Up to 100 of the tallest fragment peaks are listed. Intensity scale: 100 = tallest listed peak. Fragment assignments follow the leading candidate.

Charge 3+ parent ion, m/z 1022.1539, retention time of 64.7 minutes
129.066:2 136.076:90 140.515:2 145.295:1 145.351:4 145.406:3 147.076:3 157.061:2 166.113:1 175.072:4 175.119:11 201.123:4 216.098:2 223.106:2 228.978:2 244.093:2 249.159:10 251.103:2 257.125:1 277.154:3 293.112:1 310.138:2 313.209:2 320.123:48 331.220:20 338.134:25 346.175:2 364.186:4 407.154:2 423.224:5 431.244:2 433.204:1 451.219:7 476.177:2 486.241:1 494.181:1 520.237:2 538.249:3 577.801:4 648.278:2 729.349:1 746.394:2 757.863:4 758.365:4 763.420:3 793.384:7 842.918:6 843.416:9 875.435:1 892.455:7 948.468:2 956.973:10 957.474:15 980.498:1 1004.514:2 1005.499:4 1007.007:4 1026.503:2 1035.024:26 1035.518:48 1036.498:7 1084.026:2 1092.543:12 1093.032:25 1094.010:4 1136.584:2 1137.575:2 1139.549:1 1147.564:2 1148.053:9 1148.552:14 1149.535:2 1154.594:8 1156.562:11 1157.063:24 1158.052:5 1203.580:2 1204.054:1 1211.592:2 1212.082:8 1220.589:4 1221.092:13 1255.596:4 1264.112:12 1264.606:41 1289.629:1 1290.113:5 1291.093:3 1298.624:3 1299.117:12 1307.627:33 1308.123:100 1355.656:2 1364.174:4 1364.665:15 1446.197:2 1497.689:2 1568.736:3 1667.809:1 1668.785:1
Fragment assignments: int. AG at 129.066 | immonium Y at 136.076 | a2 at 147.076 | b2-H2O at 157.061 | y2++ at 166.113 | b2 at 175.072 | y1 at 175.119 | int. IS at 201.123 | int. SQ at 216.098 | int. SY-CO at 223.106 | int. QD at 244.093 | int. YI-CO at 249.159 | int. SY at 251.103 | int. QQ at 257.125 | int. YI at 277.154 | a3 at 310.138 | y2-H2O at 313.209 | b3-H2O at 320.123 | y2 at 331.220 | b3 at 338.134 | int. SYI-H2O at 346.175 | int. SYI at 364.186 | a4 at 423.224 | b4-H2O at 433.204 | b4 at 451.219 | y4-NH3 at 486.241 | b5-H2O at 520.237 | b5 at 538.249 | y9++ at 577.801 | y12++ at 729.349 | y6-NH3 at 746.394 | y13++ at 757.863 | y13++ 13C at 758.365 | y6 at 763.420 | y14++ at 793.384 | y15++ at 842.918 | y15++ 13C at 843.416 | y7-NH3 at 875.435 | y7 at 892.455 | y17-NH3++ at 948.468 | y17++ at 956.973 | y17++ 13C at 957.474 | y19-NH3++ at 1026.503 | y19++ at 1035.024 | y19++ 13C at 1035.518 | y20-NH3++ at 1084.026 | y9-H2O at 1136.584 | y9-NH3 at 1137.575 | y21-H2O++ at 1147.564 | y21-NH3++ at 1148.053 | y21-NH3++ 13C at 1148.552 | y9 at 1154.594 | y21++ at 1156.562 | y21++ 13C at 1157.063 | y22-H2O++ at 1211.592 | y22-NH3++ at 1212.082 | y22++ at 1220.589 | y23-NH3++ at 1255.596 | y23++ at 1264.112 | y24-H2O++ at 1298.624 | y24-NH3++ at 1299.117 | y24++ at 1307.627 | y24++ 13C at 1308.123 | y25-NH3++ at 1355.656 | y25++ at 1364.174 | y13-NH3 at 1497.689 | y14-NH3 at 1568.736 | y15-NH3 at 1667.809
Putative IDs:
1. SSYISSQQDGVEVVAGTSDYVEFLGDRR (confident)
Formula: C131H202N36O49 | Calculated mass: 3063.4421 Da | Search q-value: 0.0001 | Measured neutral mass: 3063.440 Da

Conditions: Sample conditions: organism: Metallosphaera javensis; material: whole cells; treatment: none (host monoculture). enzyme=trypsin. Run on Orbitrap Exploris 480, fragmented with HCD.